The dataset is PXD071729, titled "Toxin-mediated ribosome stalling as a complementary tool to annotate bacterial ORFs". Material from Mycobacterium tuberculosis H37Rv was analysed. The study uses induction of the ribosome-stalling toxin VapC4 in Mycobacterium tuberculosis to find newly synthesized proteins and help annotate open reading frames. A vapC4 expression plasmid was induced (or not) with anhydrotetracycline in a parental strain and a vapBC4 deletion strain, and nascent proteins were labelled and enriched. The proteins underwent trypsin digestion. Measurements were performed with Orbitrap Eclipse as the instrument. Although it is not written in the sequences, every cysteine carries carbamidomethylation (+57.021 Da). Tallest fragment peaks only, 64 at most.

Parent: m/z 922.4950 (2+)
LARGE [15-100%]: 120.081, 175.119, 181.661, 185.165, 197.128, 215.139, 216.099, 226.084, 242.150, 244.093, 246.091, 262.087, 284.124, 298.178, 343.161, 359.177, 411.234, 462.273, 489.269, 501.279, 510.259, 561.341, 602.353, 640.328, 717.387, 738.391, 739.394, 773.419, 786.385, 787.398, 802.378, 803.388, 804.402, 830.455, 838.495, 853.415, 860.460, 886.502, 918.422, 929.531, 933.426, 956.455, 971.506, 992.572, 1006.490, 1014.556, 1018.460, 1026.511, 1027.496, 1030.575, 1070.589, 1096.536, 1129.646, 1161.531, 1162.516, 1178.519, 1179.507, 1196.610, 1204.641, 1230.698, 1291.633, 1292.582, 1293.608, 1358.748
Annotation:
216.099,a2
226.084,b2-H2O
244.093,b2
343.161,b3
640.328,b6
838.495,y8
992.572,y10
1006.490,b10
1204.641,y12
Peptide: ENVPLSPDPGPPLVLQAT
ID confidence: 0.90
Modifications: none
Calculated monoisotopic mass: 1842.9727 Da
Precursor mass error: +1.5 ppm
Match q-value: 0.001
Source protein: Penicillin-binding protein PbpB (pbpB, L0T911)
Protein's organism: Mycobacterium tuberculosis
Observed mass: 1842.975 Da
Order taken from the database: E1-N2, P4-S6, P7-D8, P9-G10, P11-T18
Probable co-eluting peptide: IANGMGATVTVLDINIDK/2 at m/z 922.99, with y4 489.269, y5 602.353, y7 830.455, y8 929.531, y9 1030.575, y10 1129.646, y11 1230.698, y13 1358.748